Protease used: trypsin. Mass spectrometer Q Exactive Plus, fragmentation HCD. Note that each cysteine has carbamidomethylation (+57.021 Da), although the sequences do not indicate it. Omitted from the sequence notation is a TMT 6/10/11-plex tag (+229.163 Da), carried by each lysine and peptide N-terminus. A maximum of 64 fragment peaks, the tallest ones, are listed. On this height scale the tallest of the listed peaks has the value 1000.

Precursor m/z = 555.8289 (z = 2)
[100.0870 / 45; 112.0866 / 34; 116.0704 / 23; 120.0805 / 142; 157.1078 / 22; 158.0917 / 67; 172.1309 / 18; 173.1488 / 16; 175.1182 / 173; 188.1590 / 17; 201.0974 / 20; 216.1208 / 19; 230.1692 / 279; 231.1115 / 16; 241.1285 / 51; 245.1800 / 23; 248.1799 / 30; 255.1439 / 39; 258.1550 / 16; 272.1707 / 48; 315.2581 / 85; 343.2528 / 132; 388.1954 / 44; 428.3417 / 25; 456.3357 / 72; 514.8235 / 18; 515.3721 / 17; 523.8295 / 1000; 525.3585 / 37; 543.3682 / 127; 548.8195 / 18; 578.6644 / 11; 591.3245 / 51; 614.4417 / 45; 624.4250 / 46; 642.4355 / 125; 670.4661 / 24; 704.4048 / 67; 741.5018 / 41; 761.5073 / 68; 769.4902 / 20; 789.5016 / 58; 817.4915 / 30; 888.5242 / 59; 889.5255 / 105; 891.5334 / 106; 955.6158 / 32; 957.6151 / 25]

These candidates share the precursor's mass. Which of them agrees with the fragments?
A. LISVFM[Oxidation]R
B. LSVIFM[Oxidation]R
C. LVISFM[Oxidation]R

A (LISVFM[Oxidation]R).

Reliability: 0.99
Identified fragments:
175.1182	y1
343.2528	b1
456.3357	b2
543.3682	b3
642.4355	b4
789.5016	b5
157.1078	y1-H2O
158.0917	y1-NH3
258.1550	y2-CH4SO
591.3245	y5-CH4SO
704.4048	y6-CH4SO
525.3585	b3-H2O
624.4250	b4-H2O
315.2581	a1
428.3417	a2
515.3721	a3
614.4417	a4
761.5073	a5
523.8295	precursor-CH4SO++
112.0866	imm R-NH3
120.0805	imm F
230.1692	tag ion